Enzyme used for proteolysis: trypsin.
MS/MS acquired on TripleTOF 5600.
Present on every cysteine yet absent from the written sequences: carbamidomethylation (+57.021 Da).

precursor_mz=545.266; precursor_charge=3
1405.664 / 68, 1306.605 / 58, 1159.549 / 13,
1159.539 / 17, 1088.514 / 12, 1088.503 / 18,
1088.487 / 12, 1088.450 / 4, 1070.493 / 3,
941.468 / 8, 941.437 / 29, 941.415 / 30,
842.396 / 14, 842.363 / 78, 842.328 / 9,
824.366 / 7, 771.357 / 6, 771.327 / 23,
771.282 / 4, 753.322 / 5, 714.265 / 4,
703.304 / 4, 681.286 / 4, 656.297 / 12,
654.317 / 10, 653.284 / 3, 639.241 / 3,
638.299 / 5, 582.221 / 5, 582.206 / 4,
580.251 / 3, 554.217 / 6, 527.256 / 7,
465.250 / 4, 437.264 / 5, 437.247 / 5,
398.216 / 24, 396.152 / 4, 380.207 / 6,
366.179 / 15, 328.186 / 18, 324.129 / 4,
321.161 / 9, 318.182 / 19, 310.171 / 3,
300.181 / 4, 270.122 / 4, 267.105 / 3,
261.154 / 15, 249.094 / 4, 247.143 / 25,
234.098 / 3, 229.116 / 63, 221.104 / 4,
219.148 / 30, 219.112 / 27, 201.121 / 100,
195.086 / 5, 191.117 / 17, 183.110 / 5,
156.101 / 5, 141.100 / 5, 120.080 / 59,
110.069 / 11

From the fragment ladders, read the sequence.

The precursor ion (m/z 545.266, charge 3+) has a neutral mass of 1632.776 Da.

y-ion ladder, read starting at the C-terminus, from H2O plus a proton (19.018):
y 261.154: +242.136 = a gap, perhaps E + L/I, or K + N
y 398.216: +137.062 = H
y 527.256: +129.040 = E
y 656.297: +129.041 = E
y 771.327: +115.030 = D
y 842.363: +71.036 = A
y 941.437: +99.074 = V
y 1088.503: +147.066 = F
y 1159.539: +71.036 = A
y 1306.605: +147.066 = F
y 1405.664: +99.059 = V
Subtracting the last y ion from MH+: 228.12 = a gap, perhaps D + L/I, or E + V

From a start of one proton (1.007), the b ions read from the N-terminal end:
b2 229.116: +228.109 = a gap, perhaps D + L/I, or E + V, or M + P
b3 328.186: +99.070 = V

Partial sequence: [gap 228.109]VFAFVADEEH[gap 242.136].

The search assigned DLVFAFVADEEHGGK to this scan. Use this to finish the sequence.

DL accounts for the 228.109 gap (calc. 228.111).
GGK accounts for the 242.136 gap (calc. 242.138).
Total: 1632.778 Da calculated, 1632.776 Da from the precursor.

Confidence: firm, 99%
Identified fragments: 110.07 is imm. H; 120.08 is imm. F; 191.12 is internal FA-CO; 195.09 is internal HG; 201.12 is a2; 219.11 is internal FA; 219.15 is internal VF-CO; 229.12 is b2; 247.14 is internal VF; 261.15 is y3; 310.17 is b3-H2O; 318.18 is internal VFA; 324.13 is internal EHG; 328.19 is b3; 366.18 is internal FAF; 380.21 is y4-H2O; 396.15 is internal EEH; 398.22 is y4; 465.25 is internal VFAF; 527.26 is y5; 638.30 is y6-H2O; 656.30 is y6; 753.32 is y7-H2O; 771.33 is y7; 824.37 is y8-H2O; 842.36 is y8; 941.44 is y9; 1070.49 is y10-H2O; 1088.50 is y10; 1159.54 is y11; 1306.61 is y12; 1405.66 is y13